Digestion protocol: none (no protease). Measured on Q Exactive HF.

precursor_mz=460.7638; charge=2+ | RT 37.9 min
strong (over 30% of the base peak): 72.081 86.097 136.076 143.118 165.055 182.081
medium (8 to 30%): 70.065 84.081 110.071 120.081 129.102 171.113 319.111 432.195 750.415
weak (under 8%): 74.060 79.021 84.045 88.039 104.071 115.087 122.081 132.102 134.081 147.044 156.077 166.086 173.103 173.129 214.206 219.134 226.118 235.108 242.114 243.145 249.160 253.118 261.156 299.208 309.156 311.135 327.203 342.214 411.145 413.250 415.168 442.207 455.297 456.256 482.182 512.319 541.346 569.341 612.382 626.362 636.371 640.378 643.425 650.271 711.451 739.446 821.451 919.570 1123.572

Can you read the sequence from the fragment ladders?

With m/z 460.7638 and charge 2+, the precursor has a neutral mass of 919.513 Da.

y ladder (C-terminus first), start = water + proton (19.018):
y1 182.081: +163.063 = Y
y? 636.371: +454.290 = a gap, not read here
y? 750.415: +114.044 = N
y? 821.451: +71.036 = A
Last y ion to MH+: 99.07 = V

The b-ion series, read from the N-terminus, with a start of 1.007 (one proton):
b2 171.113: +170.106 = a mass that would fit A + V, or G + L/I
b4 413.250: +242.137 = a mass that would fit E + L/I, or K + N
b5 512.319: +99.069 = V
b6 569.341: +57.022 = G
b7 626.362: +57.021 = G
b8 739.446: +113.084 = L/I
MH+ - H2O - last b ion: 163.06 = Y

From b 413.250, y 636.371 and the neutral mass: 128.09 = K

Answer: the peptide is VANKVGGIY, with calculated mass 919.513 Da. Telling L from I takes more than these masses.

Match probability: 0.99
Interpreted peaks:
ion	m/z
imm. V	72.081
imm. K-NH3	84.081
imm. L/I	86.097
imm. Y	136.076
a2	143.118
b2	171.113
y1	182.081
int NK	243.145
int VGGI	327.203
int NKV	342.214
b4	413.250
b5	512.319
a6	541.346
b6	569.341
b7	626.362
y6	636.371
a8	711.451
b8	739.446
y7	750.415
y8	821.451